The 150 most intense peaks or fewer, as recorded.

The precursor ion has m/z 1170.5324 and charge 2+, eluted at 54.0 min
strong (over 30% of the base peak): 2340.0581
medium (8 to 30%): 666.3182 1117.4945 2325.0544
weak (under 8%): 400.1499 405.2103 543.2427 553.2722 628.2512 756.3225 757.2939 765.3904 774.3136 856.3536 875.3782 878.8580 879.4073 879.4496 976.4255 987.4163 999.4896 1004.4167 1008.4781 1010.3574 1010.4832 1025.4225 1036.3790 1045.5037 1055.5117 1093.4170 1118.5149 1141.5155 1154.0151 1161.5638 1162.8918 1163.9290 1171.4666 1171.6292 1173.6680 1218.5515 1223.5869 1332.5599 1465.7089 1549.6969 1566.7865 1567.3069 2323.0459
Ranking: {"DDINTSQTEITNENVNFETR": "90%"}
Formula: C95H150N28O41; Monoisotopic mass: 2339.0513 Da; Mass error: -0.5 ppm; Cleavages seen: 9 of 19; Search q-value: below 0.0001; Taxon: Flavobacterium johnsoniae; Residues the ladder does not order: I3-T8, E13-N14, N16-F17, E18-R20
Peaks accounted for: 405.2103 [y3] | 628.2512 [b6-H2O] | 666.3182 [y5] | 756.3225 [b7-H2O] | 757.2939 [b7-NH3] | 765.3904 [y6] | 875.3782 [b8] | 976.4255 [a9] | 1004.4167 [b9] | 1008.4781 [y8] | 1055.5117 [y18^2+] | 1117.4945 [b10] | 1218.5515 [b11] | 1223.5869 [y10] | 1465.7089 [y12] | 1549.6969 [y13-NH3] | 2340.0581 [prec]

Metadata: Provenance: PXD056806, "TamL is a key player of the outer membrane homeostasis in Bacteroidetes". Species sampled: Flavobacterium johnsoniae. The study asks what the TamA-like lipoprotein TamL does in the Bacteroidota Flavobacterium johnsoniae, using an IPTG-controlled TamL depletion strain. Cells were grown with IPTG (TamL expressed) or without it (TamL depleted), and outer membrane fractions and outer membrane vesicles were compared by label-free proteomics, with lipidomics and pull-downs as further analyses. Experimental condition: medium: CYE medium. The peptides come from proteins digested with trypsin. The mass spectrometer used for acquisition was timsTOF Pro.